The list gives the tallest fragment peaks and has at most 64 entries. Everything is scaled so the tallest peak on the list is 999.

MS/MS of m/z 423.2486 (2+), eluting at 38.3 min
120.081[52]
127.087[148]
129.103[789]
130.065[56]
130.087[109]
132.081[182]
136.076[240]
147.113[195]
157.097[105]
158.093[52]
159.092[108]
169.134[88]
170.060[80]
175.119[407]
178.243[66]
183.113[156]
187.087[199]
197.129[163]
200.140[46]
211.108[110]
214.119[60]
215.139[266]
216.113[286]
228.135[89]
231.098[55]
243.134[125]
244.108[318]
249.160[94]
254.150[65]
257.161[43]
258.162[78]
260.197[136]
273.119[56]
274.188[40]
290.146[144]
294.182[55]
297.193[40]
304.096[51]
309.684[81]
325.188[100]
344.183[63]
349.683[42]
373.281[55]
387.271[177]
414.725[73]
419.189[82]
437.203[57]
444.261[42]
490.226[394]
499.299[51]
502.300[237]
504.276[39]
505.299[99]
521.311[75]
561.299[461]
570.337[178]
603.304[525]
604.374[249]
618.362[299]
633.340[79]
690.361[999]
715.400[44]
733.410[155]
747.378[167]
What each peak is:
| m/z | ion |
|---|---|
| 120.081 | imm(F) |
| 129.103 | y1-H2O |
| 130.087 | y1-NH3 |
| 147.113 | y1 |
| 200.140 | a2 |
| 211.108 | b2-NH3 |
| 228.135 | b2 |
| 294.182 | y2 |
| 297.193 | a3 |
| 309.684 | y6^2 |
| 325.188 | b3 |
| 521.311 | y5 |
| 618.362 | y6 |
Peptide: LNPVGAFK
ID confidence: strong, 90%
Formula: C40H64N10O10
Precursor mass error: +2.3 ppm
Explained intensity: 20%
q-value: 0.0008
Species: Moorella thermoacetica
Probable second peptide in the scan: GVGMDIVR, 2+, precursor 423.73. Ions: b2 157.097, y1 175.119, b3 214.119, y2 274.188, y3 387.271, y4 502.300, y5 633.340, y6 690.361

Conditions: Taxonomy: Moorella thermoacetica ATCC 39073. Sample conditions: strain: ATCC 39073. The digestion used trypsin. MS/MS on Orbitrap Fusion Lumos, fragmentation by HCD.